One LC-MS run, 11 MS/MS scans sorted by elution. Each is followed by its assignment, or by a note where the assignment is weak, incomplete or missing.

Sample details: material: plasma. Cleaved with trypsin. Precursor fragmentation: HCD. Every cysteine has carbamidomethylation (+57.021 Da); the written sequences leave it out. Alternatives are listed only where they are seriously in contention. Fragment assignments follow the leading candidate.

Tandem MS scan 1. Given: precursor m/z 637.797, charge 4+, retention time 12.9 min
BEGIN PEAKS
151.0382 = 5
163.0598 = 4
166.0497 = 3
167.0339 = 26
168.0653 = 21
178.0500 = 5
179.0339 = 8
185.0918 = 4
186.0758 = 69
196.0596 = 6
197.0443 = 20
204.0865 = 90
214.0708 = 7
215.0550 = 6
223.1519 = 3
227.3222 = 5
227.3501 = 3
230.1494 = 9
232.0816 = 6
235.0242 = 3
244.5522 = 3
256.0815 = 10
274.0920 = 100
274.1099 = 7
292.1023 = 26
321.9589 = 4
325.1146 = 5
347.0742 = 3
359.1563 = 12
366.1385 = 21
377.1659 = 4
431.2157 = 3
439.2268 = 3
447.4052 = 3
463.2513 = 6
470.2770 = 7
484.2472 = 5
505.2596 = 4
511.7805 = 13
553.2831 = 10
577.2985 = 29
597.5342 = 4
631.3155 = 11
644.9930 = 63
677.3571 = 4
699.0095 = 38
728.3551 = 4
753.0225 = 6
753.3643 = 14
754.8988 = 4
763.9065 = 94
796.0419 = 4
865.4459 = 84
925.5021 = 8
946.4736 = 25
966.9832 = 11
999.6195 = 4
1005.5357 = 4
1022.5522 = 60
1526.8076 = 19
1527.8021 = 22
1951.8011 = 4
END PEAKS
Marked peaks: no ion series assigned
Proposed sequence: no peptide assigned

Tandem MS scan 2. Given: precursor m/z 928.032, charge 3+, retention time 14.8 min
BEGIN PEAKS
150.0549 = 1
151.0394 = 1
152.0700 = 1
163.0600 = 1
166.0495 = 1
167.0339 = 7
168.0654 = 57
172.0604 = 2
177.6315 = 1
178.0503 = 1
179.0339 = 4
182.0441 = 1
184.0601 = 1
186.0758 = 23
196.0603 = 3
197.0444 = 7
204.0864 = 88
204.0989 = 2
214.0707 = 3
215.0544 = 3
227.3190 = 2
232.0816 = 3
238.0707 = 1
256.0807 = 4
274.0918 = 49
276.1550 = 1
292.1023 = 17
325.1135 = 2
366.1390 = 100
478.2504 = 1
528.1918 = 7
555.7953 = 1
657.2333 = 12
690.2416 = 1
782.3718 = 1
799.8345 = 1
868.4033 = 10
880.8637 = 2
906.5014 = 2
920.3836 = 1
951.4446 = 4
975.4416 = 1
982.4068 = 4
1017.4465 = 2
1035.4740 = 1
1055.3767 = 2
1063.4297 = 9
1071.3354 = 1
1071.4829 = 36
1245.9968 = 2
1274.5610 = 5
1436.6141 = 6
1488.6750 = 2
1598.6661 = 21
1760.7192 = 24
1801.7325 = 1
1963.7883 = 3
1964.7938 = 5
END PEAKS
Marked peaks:
168.0654 → HexNAc-2H2O
186.0758 → HexNAc-H2O
204.0864 → HexNAc
274.0918 → NeuAc-H2O
276.1550 → y2
292.1023 → NeuAc
366.1390 → HexHexNAc
478.2504 → y4
528.1918 → Hex2HexNAc
657.2333 → HexHexNAcNeuAc
799.8345 → Y4^2+
868.4033 → Y0
880.8637 → Y5^2+
1071.4829 → Y1
1274.5610 → Y2
1436.6141 → Y3
1598.6661 → Y4
1760.7192 → Y5
Proposed sequence: FN(HexNAc4Hex5NeuAc1)ETTEK, strong
Share of listed intensity explained: 83% | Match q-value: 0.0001

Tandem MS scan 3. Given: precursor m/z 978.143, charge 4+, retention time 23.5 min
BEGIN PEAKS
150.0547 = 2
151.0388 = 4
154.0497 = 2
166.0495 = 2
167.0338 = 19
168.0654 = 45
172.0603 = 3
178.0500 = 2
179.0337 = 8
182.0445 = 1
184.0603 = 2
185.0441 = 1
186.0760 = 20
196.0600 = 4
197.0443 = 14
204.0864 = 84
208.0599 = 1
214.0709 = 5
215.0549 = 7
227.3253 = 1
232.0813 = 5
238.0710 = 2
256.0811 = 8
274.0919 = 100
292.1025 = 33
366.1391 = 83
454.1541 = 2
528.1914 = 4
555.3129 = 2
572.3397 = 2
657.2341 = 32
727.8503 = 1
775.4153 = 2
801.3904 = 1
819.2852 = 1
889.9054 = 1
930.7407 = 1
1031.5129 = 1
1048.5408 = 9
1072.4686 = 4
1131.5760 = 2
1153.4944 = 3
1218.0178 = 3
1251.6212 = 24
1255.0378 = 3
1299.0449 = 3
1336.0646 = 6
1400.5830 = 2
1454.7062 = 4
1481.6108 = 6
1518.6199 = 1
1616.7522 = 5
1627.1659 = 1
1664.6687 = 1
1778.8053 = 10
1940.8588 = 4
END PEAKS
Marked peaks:
168.0654 → HexNAc-2H2O
186.0760 → HexNAc-H2O
204.0864 → HexNAc
274.0919 → NeuAc-H2O
292.1025 → NeuAc
366.1391 → HexHexNAc
528.1914 → Hex2HexNAc
555.3129 → y5-17
572.3397 → y5
657.2341 → HexHexNAcNeuAc
727.8503 → Y2^2+
801.3904 → b8
889.9054 → Y4^2+
1048.5408 → Y0
1251.6212 → Y1
1454.7062 → Y2
1616.7522 → Y3
1778.8053 → Y4
1940.8588 → Y5
Proposed sequence: AFGSNPN(HexNAc5Hex6NeuAc3)LTK, strong
Share of listed intensity explained: 77% | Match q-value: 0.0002

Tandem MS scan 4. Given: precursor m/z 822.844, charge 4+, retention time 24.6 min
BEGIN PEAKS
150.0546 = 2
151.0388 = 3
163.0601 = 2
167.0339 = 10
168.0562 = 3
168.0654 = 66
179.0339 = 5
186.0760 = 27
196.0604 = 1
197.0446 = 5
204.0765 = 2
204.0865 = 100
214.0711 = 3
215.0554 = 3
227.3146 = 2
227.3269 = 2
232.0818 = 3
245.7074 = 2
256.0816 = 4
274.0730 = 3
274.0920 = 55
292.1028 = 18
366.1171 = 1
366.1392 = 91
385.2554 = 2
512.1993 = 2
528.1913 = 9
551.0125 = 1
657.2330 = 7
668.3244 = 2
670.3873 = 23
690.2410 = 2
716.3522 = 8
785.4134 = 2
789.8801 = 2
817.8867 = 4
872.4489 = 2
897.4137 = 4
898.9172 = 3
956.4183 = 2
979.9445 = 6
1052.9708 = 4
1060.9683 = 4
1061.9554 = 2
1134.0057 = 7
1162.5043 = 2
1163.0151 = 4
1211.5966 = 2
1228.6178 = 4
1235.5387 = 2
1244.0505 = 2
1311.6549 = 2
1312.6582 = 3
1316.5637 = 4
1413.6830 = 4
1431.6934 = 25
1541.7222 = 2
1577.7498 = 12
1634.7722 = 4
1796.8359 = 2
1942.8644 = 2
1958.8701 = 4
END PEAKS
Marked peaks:
168.0654 → HexNAc-2H2O
186.0760 → HexNAc-H2O
204.0865 → HexNAc
274.0920 → NeuAc-H2O
292.1028 → NeuAc
366.1392 → HexHexNAc
385.2554 → y3
512.1993 → HexHexNAcFuc
528.1913 → Hex2HexNAc
657.2330 → HexHexNAcNeuAc
670.3873 → y6
716.3522 → Y1^2+
785.4134 → y7
817.8867 → Y2^2+
872.4489 → y8
898.9172 → Y3^2+
979.9445 → Y4^2+
1060.9683 → Y5^2+
1228.6178 → Y0
1431.6934 → Y1
1577.7498 → Y1+Fuc
1634.7722 → Y2
1796.8359 → Y3
1958.8701 → Y4
Proposed sequence: EN(HexNAc4Hex5Fuc1NeuAc1)ISDPTSPLR, strong
Share of listed intensity explained: 81% | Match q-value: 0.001

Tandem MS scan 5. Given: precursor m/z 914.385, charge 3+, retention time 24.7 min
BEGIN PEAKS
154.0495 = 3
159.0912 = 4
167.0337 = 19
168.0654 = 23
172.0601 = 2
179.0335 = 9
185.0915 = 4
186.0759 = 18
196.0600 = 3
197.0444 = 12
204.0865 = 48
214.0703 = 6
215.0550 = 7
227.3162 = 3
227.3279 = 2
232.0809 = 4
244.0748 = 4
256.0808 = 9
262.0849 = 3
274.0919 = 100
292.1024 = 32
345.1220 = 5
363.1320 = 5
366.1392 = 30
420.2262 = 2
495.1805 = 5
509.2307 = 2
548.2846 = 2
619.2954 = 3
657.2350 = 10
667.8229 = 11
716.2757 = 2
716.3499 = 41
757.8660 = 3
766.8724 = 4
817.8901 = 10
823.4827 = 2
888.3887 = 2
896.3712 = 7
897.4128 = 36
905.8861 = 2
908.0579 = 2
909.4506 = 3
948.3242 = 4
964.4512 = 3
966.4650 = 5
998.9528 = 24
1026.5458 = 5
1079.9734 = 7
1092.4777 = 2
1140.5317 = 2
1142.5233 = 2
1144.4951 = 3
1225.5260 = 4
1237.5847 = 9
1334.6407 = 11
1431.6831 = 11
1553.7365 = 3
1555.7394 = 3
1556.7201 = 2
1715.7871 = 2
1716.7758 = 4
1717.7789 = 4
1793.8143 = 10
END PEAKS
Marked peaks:
168.0654 → HexNAc-2H2O
185.0915 → int PS
186.0759 → HexNAc-H2O
204.0865 → HexNAc
244.0748 → b2-18
262.0849 → b2
274.0919 → NeuAc-H2O
292.1024 → NeuAc
345.1220 → b3-18
363.1320 → b3
366.1392 → HexHexNAc
420.2262 → y3
548.2846 → y4
619.2954 → y11^2+
657.2350 → HexHexNAcNeuAc
667.8229 → y12^2+
716.3499 → y13^2+
757.8660 → y14-18^2+
766.8724 → y14^2+
897.4128 → Y0^2+
909.4506 → y7
966.4650 → y8
998.9528 → Y1^2+
1140.5317 → y10
1237.5847 → y11
1334.6407 → y12
1431.6831 → y13
1793.8143 → Y0
Proposed sequence: CTTPPPSSGPTYQCLK plus O-linked sugar of composition HexNAc1Hex1NeuAc2 (+947.323 Da), site not determined, strong

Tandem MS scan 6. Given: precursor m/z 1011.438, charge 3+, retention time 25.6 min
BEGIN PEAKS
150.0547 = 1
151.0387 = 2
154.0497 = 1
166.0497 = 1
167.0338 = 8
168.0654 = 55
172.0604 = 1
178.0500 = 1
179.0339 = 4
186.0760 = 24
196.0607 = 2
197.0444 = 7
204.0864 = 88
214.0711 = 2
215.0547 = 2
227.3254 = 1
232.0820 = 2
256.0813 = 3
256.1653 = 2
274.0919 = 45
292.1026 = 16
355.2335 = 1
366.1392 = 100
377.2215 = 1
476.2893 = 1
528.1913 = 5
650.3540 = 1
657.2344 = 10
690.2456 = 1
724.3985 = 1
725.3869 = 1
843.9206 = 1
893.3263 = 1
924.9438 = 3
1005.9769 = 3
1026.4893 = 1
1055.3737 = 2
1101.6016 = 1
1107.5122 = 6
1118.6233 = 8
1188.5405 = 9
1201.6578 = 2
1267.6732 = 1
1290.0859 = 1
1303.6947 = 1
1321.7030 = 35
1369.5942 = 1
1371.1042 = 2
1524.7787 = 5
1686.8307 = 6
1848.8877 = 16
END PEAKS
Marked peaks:
168.0654 → HexNAc-2H2O
186.0760 → HexNAc-H2O
204.0864 → HexNAc
256.1653 → b3
274.0919 → NeuAc-H2O
292.1026 → NeuAc
355.2335 → b4
366.1392 → HexHexNAc
377.2215 → y3
476.2893 → y4
528.1913 → Hex2HexNAc
650.3540 → y6
657.2344 → HexHexNAcNeuAc
724.3985 → b8-18
725.3869 → b8-17
843.9206 → Y3^2+
924.9438 → Y4^2+
1005.9769 → Y5^2+
1118.6233 → Y0
1321.7030 → Y1
1524.7787 → Y2
1686.8307 → Y3
1848.8877 → Y4
Proposed sequence: GVVVN(HexNAc4Hex5NeuAc1)SSVMVK, strong
Share of listed intensity explained: 86% | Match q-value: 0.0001

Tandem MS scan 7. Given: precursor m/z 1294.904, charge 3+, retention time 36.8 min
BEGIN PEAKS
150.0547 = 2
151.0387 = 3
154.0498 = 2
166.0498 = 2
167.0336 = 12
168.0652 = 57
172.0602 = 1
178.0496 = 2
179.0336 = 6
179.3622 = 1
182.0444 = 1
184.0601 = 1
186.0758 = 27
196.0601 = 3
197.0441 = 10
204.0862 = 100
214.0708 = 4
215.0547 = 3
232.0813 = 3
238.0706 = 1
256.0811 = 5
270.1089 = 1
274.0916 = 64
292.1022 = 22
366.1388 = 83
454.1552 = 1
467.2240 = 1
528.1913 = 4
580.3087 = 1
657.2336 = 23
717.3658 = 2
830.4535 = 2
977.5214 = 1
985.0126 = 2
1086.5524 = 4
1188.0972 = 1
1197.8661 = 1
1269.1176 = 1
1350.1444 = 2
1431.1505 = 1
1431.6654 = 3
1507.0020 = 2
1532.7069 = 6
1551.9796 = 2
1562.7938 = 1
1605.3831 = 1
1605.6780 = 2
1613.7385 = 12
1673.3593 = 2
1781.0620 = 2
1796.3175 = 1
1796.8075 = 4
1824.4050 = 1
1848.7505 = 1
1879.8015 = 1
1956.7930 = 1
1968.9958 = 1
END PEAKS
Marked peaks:
168.0652 → HexNAc-2H2O
186.0758 → HexNAc-H2O
204.0862 → HexNAc
274.0916 → NeuAc-H2O
292.1022 → NeuAc
366.1388 → HexHexNAc
467.2240 → b4
528.1913 → Hex2HexNAc
580.3087 → b5
657.2336 → HexHexNAcNeuAc
717.3658 → b6
830.4535 → b7
977.5214 → b8
985.0126 → Y0^2+
1086.5524 → Y1^2+
1188.0972 → Y2^2+
1269.1176 → Y3^2+
1350.1444 → Y4^2+
Proposed sequence: TIHDLHLFIENIDFN(HexNAc4Hex5NeuAc1)K, strong
Share of listed intensity explained: 78% | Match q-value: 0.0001

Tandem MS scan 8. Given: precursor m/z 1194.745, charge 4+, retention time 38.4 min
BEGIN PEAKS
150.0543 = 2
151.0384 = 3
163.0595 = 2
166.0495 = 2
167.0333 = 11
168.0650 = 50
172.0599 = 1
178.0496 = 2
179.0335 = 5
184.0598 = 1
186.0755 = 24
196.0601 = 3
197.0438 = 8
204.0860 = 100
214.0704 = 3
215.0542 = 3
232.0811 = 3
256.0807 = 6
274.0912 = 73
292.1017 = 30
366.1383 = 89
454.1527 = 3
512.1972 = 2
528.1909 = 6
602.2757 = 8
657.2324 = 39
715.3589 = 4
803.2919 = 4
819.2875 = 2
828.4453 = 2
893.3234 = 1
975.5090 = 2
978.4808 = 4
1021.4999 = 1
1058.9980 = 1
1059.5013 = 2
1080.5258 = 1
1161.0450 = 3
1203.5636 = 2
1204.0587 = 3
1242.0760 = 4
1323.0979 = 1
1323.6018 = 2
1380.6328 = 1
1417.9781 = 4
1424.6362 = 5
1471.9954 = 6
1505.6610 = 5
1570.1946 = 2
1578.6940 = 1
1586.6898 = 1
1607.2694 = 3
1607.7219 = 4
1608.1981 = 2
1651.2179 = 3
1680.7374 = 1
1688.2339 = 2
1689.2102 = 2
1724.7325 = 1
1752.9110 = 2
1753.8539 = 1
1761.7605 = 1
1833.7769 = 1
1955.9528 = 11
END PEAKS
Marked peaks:
168.0650 → HexNAc-2H2O
186.0755 → HexNAc-H2O
204.0860 → HexNAc
274.0912 → NeuAc-H2O
292.1017 → NeuAc
366.1383 → HexHexNAc
528.1909 → Hex2HexNAc
602.2757 → y5
657.2324 → HexHexNAcNeuAc
715.3589 → y6
828.4453 → y7
975.5090 → y8
978.4808 → Y1^2+
1021.4999 → b10-17
1161.0450 → Y3^2+
1242.0760 → Y4^2+
1323.0979 → Y5^2+
1323.6018 → Y5^2+ isotope
1752.9110 → Y0
1955.9528 → Y1
Proposed sequence: YTGNASALFILPDQDK, glycosylated (about 3023 Da of glycan, composition uncertain), strong

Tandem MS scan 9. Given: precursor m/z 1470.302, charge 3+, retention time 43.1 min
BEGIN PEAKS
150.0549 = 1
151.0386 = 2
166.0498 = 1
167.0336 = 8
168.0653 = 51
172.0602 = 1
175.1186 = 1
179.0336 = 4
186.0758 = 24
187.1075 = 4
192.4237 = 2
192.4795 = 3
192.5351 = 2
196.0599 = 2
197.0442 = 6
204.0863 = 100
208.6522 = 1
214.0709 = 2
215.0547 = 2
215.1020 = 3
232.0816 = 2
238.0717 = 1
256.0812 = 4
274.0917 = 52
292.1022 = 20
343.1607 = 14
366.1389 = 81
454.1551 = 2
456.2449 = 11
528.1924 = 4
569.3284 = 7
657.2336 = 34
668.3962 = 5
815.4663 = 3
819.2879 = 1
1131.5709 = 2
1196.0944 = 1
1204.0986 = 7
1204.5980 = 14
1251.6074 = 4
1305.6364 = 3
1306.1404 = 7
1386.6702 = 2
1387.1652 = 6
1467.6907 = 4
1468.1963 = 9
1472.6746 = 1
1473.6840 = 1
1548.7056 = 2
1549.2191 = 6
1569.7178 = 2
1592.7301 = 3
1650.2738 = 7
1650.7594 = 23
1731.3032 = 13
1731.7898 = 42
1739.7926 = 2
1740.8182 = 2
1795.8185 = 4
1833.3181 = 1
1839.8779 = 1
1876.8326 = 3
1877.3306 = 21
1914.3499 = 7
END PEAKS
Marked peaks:
168.0653 → HexNAc-2H2O
175.1186 → y1
186.0758 → HexNAc-H2O
187.1075 → a2
204.0863 → HexNAc
215.1020 → b2
274.0917 → NeuAc-H2O
292.1022 → NeuAc
343.1607 → b3
366.1389 → HexHexNAc
456.2449 → b4
528.1924 → Hex2HexNAc
569.3284 → b5
657.2336 → HexHexNAcNeuAc
668.3962 → b6
815.4663 → b7
1204.0986 → Y1^2+
1204.5980 → Y1^2+ isotope
1305.6364 → Y2^2+
1306.1404 → Y2^2+ isotope
1386.6702 → Y3^2+
1387.1652 → Y3^2+ isotope
1467.6907 → Y4^2+
1468.1963 → Y4^2+ isotope
1548.7056 → Y5^2+
1549.2191 → Y5^2+ isotope
Proposed sequence: DVQIIVFPEDGIHGFN(HexNAc4Hex5NeuAc2)FTR, strong
Share of listed intensity explained: 72% | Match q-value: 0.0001

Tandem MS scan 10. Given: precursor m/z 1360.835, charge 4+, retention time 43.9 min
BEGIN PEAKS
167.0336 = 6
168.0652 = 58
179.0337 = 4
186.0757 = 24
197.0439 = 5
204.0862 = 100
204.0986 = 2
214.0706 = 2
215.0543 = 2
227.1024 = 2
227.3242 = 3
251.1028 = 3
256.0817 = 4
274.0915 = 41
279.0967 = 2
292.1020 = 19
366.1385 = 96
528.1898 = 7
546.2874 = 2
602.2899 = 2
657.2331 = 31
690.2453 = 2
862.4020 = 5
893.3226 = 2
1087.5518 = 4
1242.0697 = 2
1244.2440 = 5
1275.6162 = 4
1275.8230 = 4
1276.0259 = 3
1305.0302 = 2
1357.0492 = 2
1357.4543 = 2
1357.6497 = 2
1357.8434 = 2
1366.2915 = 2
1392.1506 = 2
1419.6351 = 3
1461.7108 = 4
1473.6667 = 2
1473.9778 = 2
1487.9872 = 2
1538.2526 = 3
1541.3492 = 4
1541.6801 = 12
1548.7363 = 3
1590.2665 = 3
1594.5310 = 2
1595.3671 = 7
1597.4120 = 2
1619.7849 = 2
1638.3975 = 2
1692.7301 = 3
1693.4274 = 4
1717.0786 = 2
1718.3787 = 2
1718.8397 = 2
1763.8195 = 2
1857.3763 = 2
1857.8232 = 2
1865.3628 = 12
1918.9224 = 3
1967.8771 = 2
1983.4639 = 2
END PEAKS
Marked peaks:
168.0652 → HexNAc-2H2O
186.0757 → HexNAc-H2O
204.0862 → HexNAc
227.1024 → int PE
274.0915 → NeuAc-H2O
292.1020 → NeuAc
366.1385 → HexHexNAc
528.1898 → Hex2HexNAc
602.2899 → y5
657.2331 → HexHexNAcNeuAc
862.4020 → y7
1087.5518 → y9
1419.6351 → Y4^3+
1461.7108 → y12
1473.6667 → Y5^3+
1548.7363 → y13
1619.7849 → y14
1763.8195 → Y0^2+
1865.3628 → Y1^2+
1918.9224 → y17
Proposed sequence: NCGVN(HexNAc4Hex5NeuAc1)CSGDVFTALIGEIASPNYPKPYPENSR, strong
Share of listed intensity explained: 76% | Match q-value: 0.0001

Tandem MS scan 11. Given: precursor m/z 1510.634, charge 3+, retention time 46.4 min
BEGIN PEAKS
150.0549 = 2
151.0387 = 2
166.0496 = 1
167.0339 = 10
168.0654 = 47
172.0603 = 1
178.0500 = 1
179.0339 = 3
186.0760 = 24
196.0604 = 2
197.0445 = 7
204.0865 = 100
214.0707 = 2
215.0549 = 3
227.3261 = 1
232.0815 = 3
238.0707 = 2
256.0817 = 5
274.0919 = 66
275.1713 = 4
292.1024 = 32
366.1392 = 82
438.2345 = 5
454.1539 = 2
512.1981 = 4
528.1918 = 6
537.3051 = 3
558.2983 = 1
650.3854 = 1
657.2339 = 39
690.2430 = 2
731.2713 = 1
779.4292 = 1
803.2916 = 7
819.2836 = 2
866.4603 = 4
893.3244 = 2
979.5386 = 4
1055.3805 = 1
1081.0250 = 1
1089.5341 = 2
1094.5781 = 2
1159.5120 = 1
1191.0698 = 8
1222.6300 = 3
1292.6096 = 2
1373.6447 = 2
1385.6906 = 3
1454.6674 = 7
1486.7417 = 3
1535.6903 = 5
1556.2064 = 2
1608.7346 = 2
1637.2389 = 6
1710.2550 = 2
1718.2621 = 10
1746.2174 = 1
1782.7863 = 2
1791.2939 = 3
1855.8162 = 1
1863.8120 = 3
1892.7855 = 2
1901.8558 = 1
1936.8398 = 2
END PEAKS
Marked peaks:
168.0654 → HexNAc-2H2O
186.0760 → HexNAc-H2O
204.0865 → HexNAc
274.0919 → NeuAc-H2O
275.1713 → y3
292.1024 → NeuAc
366.1392 → HexHexNAc
438.2345 → y4
512.1981 → HexHexNAcFuc
528.1918 → Hex2HexNAc
537.3051 → y5
650.3854 → y6
657.2339 → HexHexNAcNeuAc
779.4292 → y7
866.4603 → y8
979.5386 → y9
1089.5341 → Y0^2+
1094.5781 → y10
1191.0698 → Y1^2+
1222.6300 → y11
1292.6096 → Y2^2+
1373.6447 → Y3^2+
1385.6906 → y12
1454.6674 → Y4^2+
1486.7417 → y13
1535.6903 → Y5^2+
Proposed sequence: SLTFN(HexNAc4Hex5Fuc1NeuAc2)ETYQDISELVYGAK with an M+1 precursor, strong
Share of listed intensity explained: 82% | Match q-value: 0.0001